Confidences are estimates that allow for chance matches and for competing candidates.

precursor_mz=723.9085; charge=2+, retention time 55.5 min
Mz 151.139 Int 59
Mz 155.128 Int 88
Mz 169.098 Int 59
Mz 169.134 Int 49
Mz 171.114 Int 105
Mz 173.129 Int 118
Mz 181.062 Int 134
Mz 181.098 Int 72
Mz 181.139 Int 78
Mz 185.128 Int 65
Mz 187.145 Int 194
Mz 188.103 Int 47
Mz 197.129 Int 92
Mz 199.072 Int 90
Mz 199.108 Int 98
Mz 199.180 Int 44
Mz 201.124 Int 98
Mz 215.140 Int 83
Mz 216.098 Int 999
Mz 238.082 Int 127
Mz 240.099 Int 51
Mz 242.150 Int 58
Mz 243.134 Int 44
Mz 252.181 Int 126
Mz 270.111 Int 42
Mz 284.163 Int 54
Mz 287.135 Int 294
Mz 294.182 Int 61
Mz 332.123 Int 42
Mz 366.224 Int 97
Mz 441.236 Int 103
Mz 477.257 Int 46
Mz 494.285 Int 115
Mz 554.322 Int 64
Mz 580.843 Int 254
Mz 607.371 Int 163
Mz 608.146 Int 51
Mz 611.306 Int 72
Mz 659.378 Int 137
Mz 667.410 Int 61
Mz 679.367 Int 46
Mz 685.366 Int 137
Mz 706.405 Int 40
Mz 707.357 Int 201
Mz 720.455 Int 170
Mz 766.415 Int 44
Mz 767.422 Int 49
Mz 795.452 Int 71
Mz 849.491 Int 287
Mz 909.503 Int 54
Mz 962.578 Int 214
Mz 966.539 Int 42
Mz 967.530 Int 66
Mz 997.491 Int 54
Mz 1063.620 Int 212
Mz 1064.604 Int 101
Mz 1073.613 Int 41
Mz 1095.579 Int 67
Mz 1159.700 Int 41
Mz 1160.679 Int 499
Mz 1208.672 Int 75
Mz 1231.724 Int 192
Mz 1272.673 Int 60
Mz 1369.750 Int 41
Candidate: SQAPTLELLQNPK[Label:13C(6)15N(2)] (confident, 99%)
Modifications: a heavy SILAC label on K13
Formula: C57[13C]6H107N15[15N]2O21
Calculated mass: 1445.7969 Da
Error: +3.8 ppm
Backbone bonds with an ion: 11 of 12
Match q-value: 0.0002
Source protein: E3 ubiquitin-protein ligase TRIM4 (TRIM4, Q9C037)
Protein positions: 257-269
Species: Homo sapiens
Assignments:
Mz 151.139 Int 59 (?)
Mz 155.128 Int 88 (y1)
Mz 169.098 Int 59 (internal AP)
Mz 169.134 Int 49 (?)
Mz 171.114 Int 105 (internal PT-CO)
Mz 173.129 Int 118 (?)
Mz 181.062 Int 134 (?)
Mz 181.098 Int 72 (internal PT-H2O)
Mz 181.139 Int 78 (?)
Mz 185.128 Int 65 (?)
Mz 187.145 Int 194 (internal TL-CO)
Mz 188.103 Int 47 (a2)
Mz 197.129 Int 92 (internal TL-H2O)
Mz 199.072 Int 90 (b2-NH3)
Mz 199.108 Int 98 (internal PT)
Mz 199.180 Int 44 (?)
Mz 201.124 Int 98 (?)
Mz 215.140 Int 83 (internal TL)
Mz 216.098 Int 999 (b2)
Mz 238.082 Int 127 (?)
Mz 240.099 Int 51 (?)
Mz 242.150 Int 58 (internal LQ)
Mz 243.134 Int 44 (internal LE)
Mz 252.181 Int 126 (y2)
Mz 270.111 Int 42 (b3-NH3)
Mz 284.163 Int 54 (?)
Mz 287.135 Int 294 (b3)
Mz 294.182 Int 61 (?)
Mz 332.123 Int 42 (?)
Mz 366.224 Int 97 (y3)
Mz 441.236 Int 103 (internal PTLE)
Mz 477.257 Int 46 (y4-NH3)
Mz 494.285 Int 115 (y4)
Mz 554.322 Int 64 (internal PTLEL)
Mz 580.843 Int 254 (y10++)
Mz 607.371 Int 163 (y5)
Mz 608.146 Int 51 (?)
Mz 611.306 Int 72 (?)
Mz 659.378 Int 137 (?)
Mz 667.410 Int 61 (?)
Mz 679.367 Int 46 (?)
Mz 685.366 Int 137 (?)
Mz 706.405 Int 40 (?)
Mz 707.357 Int 201 (?)
Mz 720.455 Int 170 (y6)
Mz 766.415 Int 44 (?)
Mz 767.422 Int 49 (?)
Mz 795.452 Int 71 (?)
Mz 849.491 Int 287 (y7)
Mz 909.503 Int 54 (?)
Mz 962.578 Int 214 (y8)
Mz 966.539 Int 42 (?)
Mz 967.530 Int 66 (?)
Mz 997.491 Int 54 (?)
Mz 1063.620 Int 212 (y9)
Mz 1064.604 Int 101 (?)
Mz 1073.613 Int 41 (?)
Mz 1095.579 Int 67 (?)
Mz 1159.700 Int 41 (?)
Mz 1160.679 Int 499 (y10)
Mz 1208.672 Int 75 (?)
Mz 1231.724 Int 192 (y11)
Mz 1272.673 Int 60 (?)
Mz 1369.750 Int 41 (?)

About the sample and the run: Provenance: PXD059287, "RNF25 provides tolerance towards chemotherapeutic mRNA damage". Origin (species): Homo sapiens. Experimental condition: strain: HAP1; material: cells; dose: 5 µM; time: 4 hours; extract: diGly (ubiquitin remnant) peptide enrichment. Proteins were cut into peptides with trypsin. Fragmentation: HCD; instrument: Q Exactive Plus.